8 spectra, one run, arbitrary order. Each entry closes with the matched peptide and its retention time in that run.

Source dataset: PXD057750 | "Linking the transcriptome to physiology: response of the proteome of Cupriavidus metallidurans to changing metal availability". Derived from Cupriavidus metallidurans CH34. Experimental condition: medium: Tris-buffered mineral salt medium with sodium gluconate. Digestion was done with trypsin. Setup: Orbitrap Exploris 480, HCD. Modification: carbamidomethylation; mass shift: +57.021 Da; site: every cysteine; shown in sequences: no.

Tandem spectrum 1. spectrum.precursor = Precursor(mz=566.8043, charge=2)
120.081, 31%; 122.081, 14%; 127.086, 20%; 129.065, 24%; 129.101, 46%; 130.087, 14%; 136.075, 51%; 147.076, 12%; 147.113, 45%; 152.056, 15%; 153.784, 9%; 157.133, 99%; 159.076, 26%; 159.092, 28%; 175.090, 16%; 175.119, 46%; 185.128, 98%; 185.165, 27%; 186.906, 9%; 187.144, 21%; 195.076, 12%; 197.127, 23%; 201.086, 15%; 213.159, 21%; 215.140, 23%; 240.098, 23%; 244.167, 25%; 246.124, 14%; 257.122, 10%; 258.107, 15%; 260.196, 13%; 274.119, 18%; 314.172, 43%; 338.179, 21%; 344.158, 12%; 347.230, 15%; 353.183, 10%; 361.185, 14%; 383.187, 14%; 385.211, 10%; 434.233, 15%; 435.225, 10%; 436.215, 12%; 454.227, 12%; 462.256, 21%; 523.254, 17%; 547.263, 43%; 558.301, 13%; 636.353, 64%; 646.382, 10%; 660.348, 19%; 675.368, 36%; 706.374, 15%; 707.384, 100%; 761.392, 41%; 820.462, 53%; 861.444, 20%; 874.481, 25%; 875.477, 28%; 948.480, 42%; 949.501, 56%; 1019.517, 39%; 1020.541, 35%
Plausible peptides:
#1 IASWNVN[Deamidated]SLK 0.95
Explained peaks:
ion	m/z
y1-H2O	129.101
y1-NH3	130.087
y1	147.113
a2	157.133
imm W	159.092
b2	185.128
a3	244.167
y2	260.196
y3	347.230
y4	462.256
y6	675.368
y7	861.444
y8	948.480
y9	1019.517
RT (min): 72.3

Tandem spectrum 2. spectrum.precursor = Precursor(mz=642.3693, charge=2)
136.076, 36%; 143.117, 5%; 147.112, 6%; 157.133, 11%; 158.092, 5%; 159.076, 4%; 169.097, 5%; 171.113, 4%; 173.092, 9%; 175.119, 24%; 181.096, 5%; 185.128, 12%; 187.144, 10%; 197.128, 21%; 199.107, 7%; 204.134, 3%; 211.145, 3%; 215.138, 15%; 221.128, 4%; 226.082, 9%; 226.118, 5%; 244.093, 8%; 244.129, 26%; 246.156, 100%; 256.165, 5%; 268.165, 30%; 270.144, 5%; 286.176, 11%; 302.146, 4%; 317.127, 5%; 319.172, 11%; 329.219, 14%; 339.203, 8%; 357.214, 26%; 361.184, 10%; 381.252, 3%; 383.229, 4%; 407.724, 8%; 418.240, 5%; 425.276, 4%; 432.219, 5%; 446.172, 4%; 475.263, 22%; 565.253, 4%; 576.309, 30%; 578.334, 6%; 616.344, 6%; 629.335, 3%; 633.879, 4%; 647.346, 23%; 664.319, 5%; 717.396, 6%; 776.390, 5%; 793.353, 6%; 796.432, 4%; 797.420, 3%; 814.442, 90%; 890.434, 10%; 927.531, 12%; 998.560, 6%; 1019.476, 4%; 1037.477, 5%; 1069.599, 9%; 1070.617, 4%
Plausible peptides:
#1 LTAALPTAIAN[Deamidated]AR 0.99
Explained peaks:
ion	m/z
internal-AL-CO	157.133
y1-NH3	158.092
internal-PT-CO	171.113
internal-TA	173.092
y1	175.119
internal-PT-H2O	181.096
internal-AL	185.128
a2	187.144
b2-H2O	197.128
internal-PT	199.107
internal-LP	211.145
b2	215.138
internal-TAA-H2O	226.118
internal-TAA	244.129
y2	246.156
internal-AAL	256.165
b3-H2O	268.165
internal-PTA	270.144
b3	286.176
a4	329.219
b4-H2O	339.203
b4	357.214
y3	361.184
internal-ALPT	383.229
y8 2+	407.724
y4	432.219
y6	616.344
y7	717.396
y8-H2O	796.432
y8-NH3	797.420
y8	814.442
y9	927.531
y10	998.560
y11	1069.599
RT (min): 76.9

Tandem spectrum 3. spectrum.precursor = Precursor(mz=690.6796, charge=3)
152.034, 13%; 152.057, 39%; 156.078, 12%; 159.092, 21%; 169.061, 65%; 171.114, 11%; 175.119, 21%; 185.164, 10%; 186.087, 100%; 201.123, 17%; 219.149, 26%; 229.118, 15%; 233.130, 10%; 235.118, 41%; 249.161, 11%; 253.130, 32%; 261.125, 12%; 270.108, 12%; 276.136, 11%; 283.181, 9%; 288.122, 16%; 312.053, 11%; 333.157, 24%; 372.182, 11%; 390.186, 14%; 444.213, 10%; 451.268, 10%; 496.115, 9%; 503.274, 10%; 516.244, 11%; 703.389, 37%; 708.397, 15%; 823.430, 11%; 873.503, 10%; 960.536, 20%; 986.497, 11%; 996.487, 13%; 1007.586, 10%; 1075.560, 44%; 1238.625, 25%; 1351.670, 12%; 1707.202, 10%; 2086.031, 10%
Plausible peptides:
#1 GQFVESALYDSGLSLLHPH 0.99
Explained peaks:
ion	m/z
y1	156.078
b2-NH3	169.061
internal-GL	171.114
b2	186.087
internal-LS	201.123
internal-VE	229.118
y2-H2O	235.118
y2	253.130
internal-ESA-H2O	270.108
internal-QF	276.136
internal-ESA	288.122
b3	333.157
y3-H2O	372.182
y3	390.186
internal-SLLH	451.268
y4	503.274
y6	703.389
y8	873.503
y9	960.536
y10	1075.560
y11	1238.625
RT (min): 127.1

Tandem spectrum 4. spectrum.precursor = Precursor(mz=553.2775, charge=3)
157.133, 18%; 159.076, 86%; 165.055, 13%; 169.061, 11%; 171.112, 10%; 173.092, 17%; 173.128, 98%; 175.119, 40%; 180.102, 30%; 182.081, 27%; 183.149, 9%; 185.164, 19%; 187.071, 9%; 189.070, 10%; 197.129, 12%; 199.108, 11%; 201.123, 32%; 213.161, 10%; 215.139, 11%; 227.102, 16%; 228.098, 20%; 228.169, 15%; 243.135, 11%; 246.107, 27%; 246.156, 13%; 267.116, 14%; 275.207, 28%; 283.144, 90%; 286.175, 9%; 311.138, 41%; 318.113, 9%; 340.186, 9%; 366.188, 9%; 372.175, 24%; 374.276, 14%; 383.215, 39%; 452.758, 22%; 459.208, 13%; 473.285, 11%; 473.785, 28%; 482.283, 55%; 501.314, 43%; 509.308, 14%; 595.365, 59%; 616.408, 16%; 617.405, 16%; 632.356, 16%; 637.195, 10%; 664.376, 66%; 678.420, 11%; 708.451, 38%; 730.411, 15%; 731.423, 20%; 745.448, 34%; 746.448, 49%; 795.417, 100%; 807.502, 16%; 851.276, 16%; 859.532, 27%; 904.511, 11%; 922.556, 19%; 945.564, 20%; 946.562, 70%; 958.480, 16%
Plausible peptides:
#1 MGEM[Oxidation]GDVDVLLVHAR 0.90
Explained peaks:
ion	m/z
y1	175.119
b2	189.070
y2	246.156
b3	318.113
y3-NH3	366.188
y3	383.215
y4	482.283
y5	595.365
b6	637.195
y6	708.451
y8	922.556
RT (min): 79.0

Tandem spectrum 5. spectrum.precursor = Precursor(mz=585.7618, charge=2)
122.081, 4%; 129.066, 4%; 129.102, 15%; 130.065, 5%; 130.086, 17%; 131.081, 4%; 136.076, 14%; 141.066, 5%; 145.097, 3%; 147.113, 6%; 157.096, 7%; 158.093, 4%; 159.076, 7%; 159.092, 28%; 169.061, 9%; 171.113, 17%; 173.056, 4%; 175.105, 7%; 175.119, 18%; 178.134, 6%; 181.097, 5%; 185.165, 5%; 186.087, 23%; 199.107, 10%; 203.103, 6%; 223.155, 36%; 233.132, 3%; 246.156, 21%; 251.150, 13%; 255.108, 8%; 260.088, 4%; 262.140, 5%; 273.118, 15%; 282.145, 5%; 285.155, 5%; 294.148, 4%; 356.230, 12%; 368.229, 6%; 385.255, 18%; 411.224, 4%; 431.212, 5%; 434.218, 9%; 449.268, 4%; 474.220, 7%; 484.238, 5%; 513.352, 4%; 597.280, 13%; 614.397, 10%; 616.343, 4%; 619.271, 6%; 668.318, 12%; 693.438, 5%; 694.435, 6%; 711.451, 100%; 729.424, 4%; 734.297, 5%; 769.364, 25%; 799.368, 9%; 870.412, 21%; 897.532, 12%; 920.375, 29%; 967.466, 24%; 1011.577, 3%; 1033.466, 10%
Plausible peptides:
#1 HIWDEEN[Deamidated]AR 0.95
Explained peaks:
ion	m/z
y1-NH3	158.093
imm W	159.092
y1	175.119
a2	223.155
y2	246.156
b2	251.150
y5	619.271
y6	734.297
y7	920.375
y8	1033.466
RT (min): 35.3

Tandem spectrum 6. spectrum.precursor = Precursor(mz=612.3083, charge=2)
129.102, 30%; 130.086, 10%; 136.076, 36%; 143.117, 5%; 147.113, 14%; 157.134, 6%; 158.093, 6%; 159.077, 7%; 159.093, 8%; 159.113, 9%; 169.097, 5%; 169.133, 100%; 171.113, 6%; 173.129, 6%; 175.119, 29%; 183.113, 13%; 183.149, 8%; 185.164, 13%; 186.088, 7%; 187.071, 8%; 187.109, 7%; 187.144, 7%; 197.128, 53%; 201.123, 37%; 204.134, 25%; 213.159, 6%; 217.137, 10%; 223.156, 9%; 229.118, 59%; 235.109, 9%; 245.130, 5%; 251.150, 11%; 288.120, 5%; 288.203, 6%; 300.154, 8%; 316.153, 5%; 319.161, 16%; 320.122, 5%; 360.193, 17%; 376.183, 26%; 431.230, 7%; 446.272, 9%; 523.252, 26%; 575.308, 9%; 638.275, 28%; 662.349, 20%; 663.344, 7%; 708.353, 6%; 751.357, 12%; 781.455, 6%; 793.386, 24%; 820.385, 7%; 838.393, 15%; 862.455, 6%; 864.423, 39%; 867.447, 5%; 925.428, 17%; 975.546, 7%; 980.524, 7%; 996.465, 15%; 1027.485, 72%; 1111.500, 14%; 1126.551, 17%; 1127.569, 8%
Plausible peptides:
#1 PVYAMSEALSR 0.99
Explained peaks:
ion	m/z
imm Y	136.076
y1-NH3	158.093
a2	169.133
internal-LS-CO	173.129
y1	175.119
internal-LS-H2O	183.113
b2	197.128
internal-LS	201.123
internal-YA	235.109
internal-SEA	288.120
b3	360.193
b4	431.230
y4	446.272
y5	575.308
y6	662.349
y7	793.386
y8	864.423
y9	1027.485
y10	1126.551
RT (min): 62.8

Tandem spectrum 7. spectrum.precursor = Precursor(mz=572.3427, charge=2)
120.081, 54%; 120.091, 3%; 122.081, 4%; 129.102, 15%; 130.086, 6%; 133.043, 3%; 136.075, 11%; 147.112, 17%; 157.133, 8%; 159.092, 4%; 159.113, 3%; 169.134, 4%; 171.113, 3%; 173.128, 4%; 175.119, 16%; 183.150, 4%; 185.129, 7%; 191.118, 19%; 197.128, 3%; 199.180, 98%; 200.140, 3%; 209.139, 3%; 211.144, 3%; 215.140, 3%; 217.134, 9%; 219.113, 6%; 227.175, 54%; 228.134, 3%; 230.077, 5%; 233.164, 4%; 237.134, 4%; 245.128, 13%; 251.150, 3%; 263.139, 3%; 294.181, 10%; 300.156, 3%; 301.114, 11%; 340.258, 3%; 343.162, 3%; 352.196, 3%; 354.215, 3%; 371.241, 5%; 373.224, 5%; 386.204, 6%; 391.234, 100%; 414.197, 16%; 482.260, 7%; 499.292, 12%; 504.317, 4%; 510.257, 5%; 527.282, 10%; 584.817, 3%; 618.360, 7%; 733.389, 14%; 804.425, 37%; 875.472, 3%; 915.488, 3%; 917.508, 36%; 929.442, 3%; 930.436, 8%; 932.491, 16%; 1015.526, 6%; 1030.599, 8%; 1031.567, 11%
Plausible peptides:
#1 ILLAN[Deamidated]NIPFK 0.98
Explained peaks:
ion	m/z
imm F	120.081
y1-H2O	129.102
y1-NH3	130.086
y1	147.112
internal-LA-CO	157.133
internal-IP-CO	183.150
internal-LA	185.129
a2	199.180
internal-NI-CO	200.140
internal-IP	211.144
internal-PF-CO	217.134
b2	227.175
internal-NI	228.134
internal-N[Deamidated]N	230.077
internal-PF	245.128
y2	294.181
internal-LAN[Deamidated]	300.156
internal-AN[Deamidated]N	301.114
b3	340.258
internal-N[Deamidated]NI	343.162
y3-H2O	373.224
y3	391.234
internal-LAN[Deamidated]N	414.197
y4	504.317
y5	618.360
y6	733.389
y7	804.425
y8	917.508
y9	1030.599
RT (min): 103.3

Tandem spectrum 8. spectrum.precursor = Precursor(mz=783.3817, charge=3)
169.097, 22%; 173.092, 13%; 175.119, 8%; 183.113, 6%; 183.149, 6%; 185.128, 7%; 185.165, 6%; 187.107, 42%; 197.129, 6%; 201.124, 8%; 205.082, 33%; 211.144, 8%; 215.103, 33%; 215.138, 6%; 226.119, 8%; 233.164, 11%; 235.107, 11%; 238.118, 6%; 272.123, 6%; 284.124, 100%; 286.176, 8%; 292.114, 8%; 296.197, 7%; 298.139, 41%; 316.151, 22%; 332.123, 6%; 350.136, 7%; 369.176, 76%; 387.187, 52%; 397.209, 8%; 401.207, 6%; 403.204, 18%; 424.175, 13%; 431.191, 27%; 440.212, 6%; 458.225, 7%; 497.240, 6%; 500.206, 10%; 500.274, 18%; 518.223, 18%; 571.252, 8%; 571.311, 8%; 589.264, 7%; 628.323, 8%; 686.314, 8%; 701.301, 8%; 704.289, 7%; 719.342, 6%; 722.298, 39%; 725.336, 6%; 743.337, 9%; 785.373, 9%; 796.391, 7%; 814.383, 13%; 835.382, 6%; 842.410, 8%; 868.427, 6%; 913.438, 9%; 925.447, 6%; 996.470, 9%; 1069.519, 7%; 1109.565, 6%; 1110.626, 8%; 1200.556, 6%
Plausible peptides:
#1 DVTAIAGPASEGMLVTLPADFSAD 0.99
Explained peaks:
ion	m/z
internal-PA	169.097
internal-TA	173.092
internal-VT-H2O	183.113
internal-LP-CO	183.149
internal-AI	185.128
a2	187.107
internal-TL-H2O	197.129
internal-VT	201.124
y2	205.082
internal-LP	211.144
b2	215.103
internal-TL	215.138
internal-AGP	226.119
internal-FS	235.107
internal-PAD	284.124
internal-TAI	286.176
y3	292.114
b3-H2O	298.139
b3	316.151
internal-DFS-H2O	332.123
internal-DFS	350.136
b4-H2O	369.176
b4	387.187
internal-LPAD	397.209
internal-PADF	431.191
b5	500.274
internal-PADFS	518.223
b6	571.311
internal-PADFSA	589.264
b7	628.323
y7-H2O	704.289
y7	722.298
y8	835.382
b12	1069.519
b13	1200.556
RT (min): 152.3